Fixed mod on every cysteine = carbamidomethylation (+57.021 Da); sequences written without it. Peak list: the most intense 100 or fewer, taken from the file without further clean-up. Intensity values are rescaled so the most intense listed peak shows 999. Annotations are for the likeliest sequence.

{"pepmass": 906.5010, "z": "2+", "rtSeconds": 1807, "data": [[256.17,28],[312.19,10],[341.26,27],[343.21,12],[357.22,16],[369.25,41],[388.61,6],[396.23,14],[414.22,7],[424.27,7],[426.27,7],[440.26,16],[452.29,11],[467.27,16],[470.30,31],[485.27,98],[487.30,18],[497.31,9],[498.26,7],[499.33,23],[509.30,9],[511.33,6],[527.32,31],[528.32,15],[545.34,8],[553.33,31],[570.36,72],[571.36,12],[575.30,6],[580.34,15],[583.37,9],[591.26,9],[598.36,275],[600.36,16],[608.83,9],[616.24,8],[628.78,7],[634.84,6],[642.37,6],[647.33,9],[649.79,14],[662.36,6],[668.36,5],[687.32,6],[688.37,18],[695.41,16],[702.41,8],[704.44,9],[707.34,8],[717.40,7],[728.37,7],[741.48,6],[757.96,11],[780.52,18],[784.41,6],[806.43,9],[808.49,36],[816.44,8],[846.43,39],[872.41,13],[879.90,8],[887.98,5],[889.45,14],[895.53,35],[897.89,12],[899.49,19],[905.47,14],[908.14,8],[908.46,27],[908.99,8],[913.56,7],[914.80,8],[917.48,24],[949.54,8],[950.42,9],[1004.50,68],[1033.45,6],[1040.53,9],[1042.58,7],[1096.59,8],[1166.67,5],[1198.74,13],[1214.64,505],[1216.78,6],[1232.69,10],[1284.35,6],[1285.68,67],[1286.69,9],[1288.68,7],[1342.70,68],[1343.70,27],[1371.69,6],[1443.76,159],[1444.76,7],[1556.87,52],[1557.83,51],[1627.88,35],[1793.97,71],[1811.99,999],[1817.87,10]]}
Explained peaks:
- y4+, 487.30
- y6+, 717.40
- y7+, 846.43
- y8+, 917.48
- y9+, 1004.50
- y11+, 1214.64
- y12+, 1285.68
- y13+, 1342.70
- y14+, 1443.76
- y16+, 1627.88
- b3+, 256.17
- b4+, 369.25
- b5+, 470.30
- b6+, 527.32
- b7+, 598.36
- b8+, 695.41
- b9+, 808.49
- b10+, 895.53
- y12-NH3++, 634.84
- b5-H2O+, 452.29
- b6-H2O+, 509.30
- b7-H2O+, 580.34
- a4+, 341.26
- a7+, 570.36
- prec+, 1811.99
- internal AAIT, 357.22
- internal PLSAE, 498.26
- b6+ iso1, 528.32
- a7+ iso1, 571.36
- y12+ iso1, 1286.69
- y13+ iso1, 1343.70
- y14+ iso1, 1444.76
ID: LAAITGAPLSAETEAQLR (high)
Modifications: none; Formula: C78H134N22O27; Precursor mass error: +4.7 ppm; Intensity explained: 75%; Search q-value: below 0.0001; Precursor neutral mass: 1810.987 Da

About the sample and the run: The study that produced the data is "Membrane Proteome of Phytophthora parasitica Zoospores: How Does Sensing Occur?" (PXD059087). Sample species: Phytophthora nicotianae. The study asks which membrane proteins of Phytophthora parasitica zoospores could mediate environmental sensing, and whether they are polarized between flagella and cell body. Flagella and cell bodies were separated by vortexing, enriched for membrane proteins, gel-fractionated into bands and analysed by label-free LC-MS/MS in four biological replicates per fraction. Sample details: material: zoospore flagella membrane fraction; time: zoospore stage; medium: V8 liquid medium, then 2% water agar for 7 days, zoospores released in water; extract: membrane-enriched (Mem-PER), SDS-PAGE gel band in-gel tryptic digest. Enzyme: trypsin. The data come from timsTOF Pro.